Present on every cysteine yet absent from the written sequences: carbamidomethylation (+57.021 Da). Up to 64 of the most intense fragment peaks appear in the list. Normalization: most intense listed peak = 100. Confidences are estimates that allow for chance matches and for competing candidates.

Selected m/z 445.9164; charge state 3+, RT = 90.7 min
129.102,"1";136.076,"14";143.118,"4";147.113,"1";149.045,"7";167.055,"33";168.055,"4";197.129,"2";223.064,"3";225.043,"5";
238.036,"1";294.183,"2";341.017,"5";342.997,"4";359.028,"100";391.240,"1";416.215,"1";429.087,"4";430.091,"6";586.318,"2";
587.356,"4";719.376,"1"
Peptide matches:
1. KSAEIGYPVMLK (0.90)
Modified residues: none; Error: +0.4 ppm; Matched intensity: 13%; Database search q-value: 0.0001; Protein match: Methylcrotonoyl-CoA carboxylase subunit alpha, mitochondrial (mccc-1, O45430); Protein positions: 164-175; Taxon: Caenorhabditis elegans
Peak labels: 147.113 -> y1 | 391.240 -> y3 | 587.356 -> y5 | 294.183 -> y5 2+ | 416.215 -> b4 | 586.318 -> b6 | 129.102 -> y1-H2O | 136.076 -> Y immonium

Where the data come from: Biological source: Caenorhabditis elegans. Proteins were proteolysed with trypsin. MS2 spectra: HCD, acquired on Q Exactive HF.